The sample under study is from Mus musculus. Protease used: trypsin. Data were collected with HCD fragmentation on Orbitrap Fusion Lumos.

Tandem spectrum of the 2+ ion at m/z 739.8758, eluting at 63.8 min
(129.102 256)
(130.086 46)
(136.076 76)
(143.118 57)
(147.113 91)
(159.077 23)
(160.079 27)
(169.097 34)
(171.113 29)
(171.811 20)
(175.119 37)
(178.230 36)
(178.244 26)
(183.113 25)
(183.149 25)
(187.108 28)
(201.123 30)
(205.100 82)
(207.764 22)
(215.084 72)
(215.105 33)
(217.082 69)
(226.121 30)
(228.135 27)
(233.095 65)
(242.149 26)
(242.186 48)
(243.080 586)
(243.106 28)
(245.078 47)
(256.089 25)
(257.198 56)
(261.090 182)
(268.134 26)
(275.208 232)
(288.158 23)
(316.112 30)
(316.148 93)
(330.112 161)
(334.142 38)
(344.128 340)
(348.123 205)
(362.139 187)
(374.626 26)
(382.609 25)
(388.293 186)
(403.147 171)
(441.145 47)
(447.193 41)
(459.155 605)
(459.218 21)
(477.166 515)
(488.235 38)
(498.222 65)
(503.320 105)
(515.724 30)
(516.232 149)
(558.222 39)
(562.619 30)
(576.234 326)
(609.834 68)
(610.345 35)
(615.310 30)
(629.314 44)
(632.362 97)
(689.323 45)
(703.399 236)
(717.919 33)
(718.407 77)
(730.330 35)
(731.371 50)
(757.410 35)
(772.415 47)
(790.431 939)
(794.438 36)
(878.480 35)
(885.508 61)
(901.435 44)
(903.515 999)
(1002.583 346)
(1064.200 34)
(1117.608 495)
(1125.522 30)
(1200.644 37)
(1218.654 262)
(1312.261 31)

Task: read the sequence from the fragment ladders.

Converting the precursor at m/z 739.8758 (2+) to neutral mass gives 1477.737 Da.

Reading the y ions from the C-terminus, with water plus a proton (19.018) as the start:
y1 147.113: +128.095 = K
y2 275.208: +128.095 = K
y3 388.293: +113.085 = L/I
y4 503.320: +115.027 = D
y5 632.362: +129.042 = E
y6 703.399: +71.037 = A
y7 790.431: +87.032 = S
y8 903.515: +113.084 = L/I
y9 1002.583: +99.068 = V
y10 1117.608: +115.025 = D
y11 1218.654: +101.046 = T
Going from the last y ion to the whole peptide (MH+): 260.09 = a gap that fits E + M (order open)

b series, N-terminal residue first, counted from a proton (1.007):
b2 261.090: +260.083 = a gap that fits E + M (order open)
b3 362.139: +101.049 = T
b4 477.166: +115.027 = D
b5 576.234: +99.068 = V
b6 689.323: +113.089 = L/I

Together the steps give [260.083 Da]TDVLSAEDLKK, with each open stretch written as its mass. Read L as L or I.

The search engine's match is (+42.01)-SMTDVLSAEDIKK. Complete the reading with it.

260.083 Da is (+42.01)-SM, whose residues add up to 260.083.
Total: 1477.733 Da calculated, 1477.737 Da from the precursor.

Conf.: 0.99
Annotated peaks: 129.102 = y1-H2O | 130.086 = y1-NH3 | 147.113 = y1 | 159.077 = internal-SA | 183.113 = internal-LS-H2O | 187.108 = internal-DV-CO | 201.123 = internal-LS | 215.105 = internal-DV | 217.082 = internal-TD | 233.095 = a2 | 242.186 = internal-IK | 243.080 = b2-H2O | 245.078 = internal-ED | 257.198 = y2-H2O | 261.090 = b2 | 275.208 = y2 | 316.112 = internal-AED | 316.148 = internal-TDV | 330.112 = internal-MTD-H2O | 334.142 = a3 | 344.128 = b3-H2O | 348.123 = internal-MTD | 362.139 = b3 | 388.293 = y3 | 403.147 = internal-SAED | 447.193 = internal-MTDV | 459.155 = b4-H2O | 477.166 = b4 | 503.320 = y4 | 558.222 = b5-H2O | 576.234 = b5 | 609.834 = y11++ | 632.362 = y5 | 689.323 = b6 | 703.399 = y6 | 772.415 = y7-H2O | 790.431 = y7 | 885.508 = y8-H2O | 903.515 = y8 | 1002.583 = y9 | 1117.608 = y10 | 1200.644 = y11-H2O | 1218.654 = y11